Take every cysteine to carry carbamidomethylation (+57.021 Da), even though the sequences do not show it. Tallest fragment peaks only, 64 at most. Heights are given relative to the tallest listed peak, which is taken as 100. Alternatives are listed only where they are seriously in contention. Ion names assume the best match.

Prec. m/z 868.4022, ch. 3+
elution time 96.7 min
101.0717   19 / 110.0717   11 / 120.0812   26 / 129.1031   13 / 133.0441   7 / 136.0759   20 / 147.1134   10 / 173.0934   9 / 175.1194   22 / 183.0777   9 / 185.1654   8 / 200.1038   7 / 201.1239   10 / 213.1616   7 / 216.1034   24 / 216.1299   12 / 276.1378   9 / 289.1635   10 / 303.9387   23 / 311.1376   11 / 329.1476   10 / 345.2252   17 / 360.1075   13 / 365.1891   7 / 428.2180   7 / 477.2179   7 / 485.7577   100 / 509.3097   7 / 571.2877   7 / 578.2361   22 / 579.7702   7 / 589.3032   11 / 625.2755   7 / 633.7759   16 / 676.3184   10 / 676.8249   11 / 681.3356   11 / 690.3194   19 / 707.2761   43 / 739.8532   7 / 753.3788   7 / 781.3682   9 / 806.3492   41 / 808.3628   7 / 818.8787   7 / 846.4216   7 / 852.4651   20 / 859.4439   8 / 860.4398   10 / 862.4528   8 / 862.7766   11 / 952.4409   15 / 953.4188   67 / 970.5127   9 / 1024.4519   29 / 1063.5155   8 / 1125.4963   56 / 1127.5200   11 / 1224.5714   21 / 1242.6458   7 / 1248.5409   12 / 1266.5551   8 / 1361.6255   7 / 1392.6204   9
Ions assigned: 175.1194 -> y1 +R; 289.1635 -> y3 +GG; 578.2361 -> y5 +CE; 707.2761 -> y6 +E; 806.3492 -> y7 +V; 953.4188 -> y8 +F; 477.2179 -> y8(2+); 1024.4519 -> y9 +A; 1125.4963 -> y10 +T; 1224.5714 -> y11 +V; 329.1476 -> b3 +EAQ; 428.2180 -> b4 +V; 952.4409 -> b8; 1266.5551 -> b11 +PCG; 633.7759 -> b11(2+); 690.3194 -> b12(2+) +L; 739.8532 -> b13(2+) +V; 183.0777 -> b2-H2O; 311.1376 -> b3-H2O; 1248.5409 -> b11-H2O; 1361.6255 -> b12-H2O; 781.3682 -> b14-H2O(2+); 173.0934 -> a2; 185.1654 -> int. LV-CO; 200.1038 -> int. AQ; 201.1239 -> int. VT; 213.1616 -> int. LV; 101.0717 -> immonium Q; 110.0717 -> immonium H; 120.0812 -> immonium F; 133.0441 -> immonium C(cam)
Possible peptides:
1. EAQVNIHCPCGLVTAFVECEGGR	secure, 99%
Modifications: only the fixed ones
Calculated monoisotopic mass: 2602.1727 Da
Intensity explained: 55%
Backbone bonds with an ion: 13 of 22

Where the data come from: Sample origin: Mus musculus. Experimental condition: genotype: wild type; health: healthy. Proteins were cut into peptides with trypsin. The instrument in this experiment was Q Exactive HF-X; ions were fragmented by HCD.